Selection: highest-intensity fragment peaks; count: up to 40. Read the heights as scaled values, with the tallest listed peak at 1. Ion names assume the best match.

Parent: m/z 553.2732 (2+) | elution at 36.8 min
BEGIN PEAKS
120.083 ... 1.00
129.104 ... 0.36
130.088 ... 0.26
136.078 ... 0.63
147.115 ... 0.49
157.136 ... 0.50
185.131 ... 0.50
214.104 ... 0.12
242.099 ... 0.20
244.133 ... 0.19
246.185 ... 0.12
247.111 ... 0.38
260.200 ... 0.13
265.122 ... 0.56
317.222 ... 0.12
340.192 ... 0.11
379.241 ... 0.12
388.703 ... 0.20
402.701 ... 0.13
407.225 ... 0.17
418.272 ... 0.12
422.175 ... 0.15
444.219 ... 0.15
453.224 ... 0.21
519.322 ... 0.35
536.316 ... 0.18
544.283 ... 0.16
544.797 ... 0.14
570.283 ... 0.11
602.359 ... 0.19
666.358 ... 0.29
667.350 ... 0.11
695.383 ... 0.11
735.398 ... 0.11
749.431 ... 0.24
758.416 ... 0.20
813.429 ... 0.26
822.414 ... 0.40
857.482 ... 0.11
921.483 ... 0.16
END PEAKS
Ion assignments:
147.115 y1
246.185 y2
317.222 y3
418.272 y4
519.322 y5
666.358 y6
813.429 y7
129.104 y1-H2O
130.088 y1-NH3
602.359 y6-CH4SO
749.431 y7-CH4SO
422.175 b3-H2O
265.122 a2
120.083 imm F
136.078 imm Y
Match: EYFM[+15.9949]TTAVK (99%)
Modifications: oxidation on M4
Elemental formula: C50H76N10O16S
Mass error: +14.2 ppm
Bonds covered: 7 of 8
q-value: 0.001
Observed mass: 1104.532 Da
Residues whose order the peaks leave open: E1-Y2

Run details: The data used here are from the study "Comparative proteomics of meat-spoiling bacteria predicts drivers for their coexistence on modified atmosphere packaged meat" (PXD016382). Recorded for this sample: material: bacterial cells; medium: meat simulation medium; time: exponential growth phase. Enzymatic digestion was performed using trypsin. Acquisition details: instrument Q Exactive HF-X, fragmentation HCD.